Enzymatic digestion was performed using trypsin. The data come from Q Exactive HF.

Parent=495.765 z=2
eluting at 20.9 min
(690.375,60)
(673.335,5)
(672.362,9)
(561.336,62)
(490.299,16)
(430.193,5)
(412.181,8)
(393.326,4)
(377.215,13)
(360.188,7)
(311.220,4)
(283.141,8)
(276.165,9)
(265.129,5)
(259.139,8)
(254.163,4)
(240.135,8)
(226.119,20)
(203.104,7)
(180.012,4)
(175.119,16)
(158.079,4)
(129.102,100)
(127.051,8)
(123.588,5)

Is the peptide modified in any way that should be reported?
Negative.

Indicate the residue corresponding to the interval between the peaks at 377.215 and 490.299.
The step is 113.084; leucine or isoleucine (L/I) has residue mass 113.084 and matches it.

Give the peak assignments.
y1	175.119
int TT	203.104
y2-NH3	259.139
y2	276.165
b3-H2O	283.141
y3-NH3	360.188
y3	377.215
b4-H2O	412.181
b4	430.193
y4	490.299
y5	561.336
y6-H2O	672.362
y6	690.375

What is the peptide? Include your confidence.
GDKEAITTR - high, 99%

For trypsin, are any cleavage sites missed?
The missed-cleavage count is 1, with no cut after K3.

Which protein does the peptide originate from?
asparagine--tRNA ligase (An02g14080, A0A254TVR5, Aspergillus niger), residues 236 to 244; the same sequence is also encoded elsewhere (other genes: 8).